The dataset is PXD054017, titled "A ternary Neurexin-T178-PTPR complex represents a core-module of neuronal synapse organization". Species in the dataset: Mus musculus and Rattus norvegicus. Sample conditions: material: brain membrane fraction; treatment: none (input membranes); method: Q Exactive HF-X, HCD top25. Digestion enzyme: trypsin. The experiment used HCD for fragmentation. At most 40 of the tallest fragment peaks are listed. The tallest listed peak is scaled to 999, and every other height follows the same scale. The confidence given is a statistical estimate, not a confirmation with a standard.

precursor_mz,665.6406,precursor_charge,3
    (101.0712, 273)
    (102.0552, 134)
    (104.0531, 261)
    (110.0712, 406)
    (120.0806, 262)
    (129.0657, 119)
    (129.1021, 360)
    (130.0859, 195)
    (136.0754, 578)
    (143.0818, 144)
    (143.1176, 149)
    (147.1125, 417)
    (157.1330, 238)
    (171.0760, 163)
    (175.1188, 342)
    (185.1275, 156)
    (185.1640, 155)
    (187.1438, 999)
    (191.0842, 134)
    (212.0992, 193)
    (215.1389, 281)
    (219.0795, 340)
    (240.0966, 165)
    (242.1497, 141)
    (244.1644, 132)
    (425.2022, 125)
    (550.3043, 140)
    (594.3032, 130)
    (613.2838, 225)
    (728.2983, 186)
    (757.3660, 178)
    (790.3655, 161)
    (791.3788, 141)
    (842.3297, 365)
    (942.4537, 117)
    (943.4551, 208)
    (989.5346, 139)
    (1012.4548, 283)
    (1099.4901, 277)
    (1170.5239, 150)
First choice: TIGSTYMAASGLNDSTYDK
Match confidence: 99%
Mods: none | Monoisotopic mass: 1993.8939 Da | Mass error: +3.0 ppm | Matched intensity: 46% | Bond coverage: 7 of 18 | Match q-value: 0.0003 | Neutral mass: 1993.900 Da | Order not shown by the fragments: T1-I2, G3-A8, G11-D14, S15-T16, Y17-D18
Ion assignments:
    (101.0712, 273) (n/a)
    (102.0552, 134) (n/a)
    (104.0531, 261) (immonium M)
    (110.0712, 406) (n/a)
    (120.0806, 262) (n/a)
    (129.0657, 119) (n/a)
    (129.1021, 360) (y1-H2O)
    (130.0859, 195) (y1-NH3)
    (136.0754, 578) (immonium Y)
    (143.0818, 144) (int. AA)
    (143.1176, 149) (n/a)
    (147.1125, 417) (y1)
    (157.1330, 238) (n/a)
    (171.0760, 163) (n/a)
    (175.1188, 342) (n/a)
    (185.1275, 156) (n/a)
    (185.1640, 155) (n/a)
    (187.1438, 999) (a2)
    (191.0842, 134) (n/a)
    (212.0992, 193) (n/a)
    (215.1389, 281) (b2)
    (219.0795, 340) (n/a)
    (240.0966, 165) (n/a)
    (242.1497, 141) (n/a)
    (244.1644, 132) (a3)
    (425.2022, 125) (y3)
    (550.3043, 140) (n/a)
    (594.3032, 130) (n/a)
    (613.2838, 225) (y5)
    (728.2983, 186) (n/a)
    (757.3660, 178) (n/a)
    (790.3655, 161) (n/a)
    (791.3788, 141) (n/a)
    (842.3297, 365) (n/a)
    (942.4537, 117) (n/a)
    (943.4551, 208) (n/a)
    (989.5346, 139) (n/a)
    (1012.4548, 283) (y9)
    (1099.4901, 277) (y10)
    (1170.5239, 150) (y11)